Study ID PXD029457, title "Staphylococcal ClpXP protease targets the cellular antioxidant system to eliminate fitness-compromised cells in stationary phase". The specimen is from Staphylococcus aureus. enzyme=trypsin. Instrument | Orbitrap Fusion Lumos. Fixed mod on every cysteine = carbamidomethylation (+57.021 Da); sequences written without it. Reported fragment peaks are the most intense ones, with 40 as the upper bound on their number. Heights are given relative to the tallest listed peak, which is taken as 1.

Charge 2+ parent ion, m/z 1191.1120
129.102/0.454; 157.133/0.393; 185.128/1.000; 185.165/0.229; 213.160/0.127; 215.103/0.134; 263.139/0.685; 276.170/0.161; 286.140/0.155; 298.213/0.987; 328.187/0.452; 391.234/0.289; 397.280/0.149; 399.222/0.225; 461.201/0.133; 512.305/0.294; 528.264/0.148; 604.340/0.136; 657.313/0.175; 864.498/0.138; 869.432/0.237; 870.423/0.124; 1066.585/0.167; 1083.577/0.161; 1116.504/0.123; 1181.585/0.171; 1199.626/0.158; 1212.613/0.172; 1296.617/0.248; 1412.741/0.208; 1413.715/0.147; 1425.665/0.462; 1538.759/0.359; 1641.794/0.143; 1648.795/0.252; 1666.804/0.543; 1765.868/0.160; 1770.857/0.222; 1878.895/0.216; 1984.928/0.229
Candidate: AILVDVENDSIETLTETFKPF
Assignment confidence: high
Close rivals: none in contention
Molecular formula: C108H169N23O37 | Calculated mass: 2380.2050 Da | Error: +1.9 ppm | Explained intensity: 57% | Peptide ends: one end was not made by the enzyme
Annotated peaks: 263.139 [y2], 391.234 [y3], 869.432 [y7], 1083.577 [y9], 1212.613 [y10], 1412.741 [y12], 1641.794 [y14], 1770.857 [y15], 1984.928 [y17], 185.128 [b2], 298.213 [b3], 397.280 [b4], 512.305 [b5], 157.133 [a2], 185.165 [internal-LV-CO], 213.160 [internal-LV], 215.103 [internal-VD], 276.170 [internal-FK], 328.187 [internal-LVD]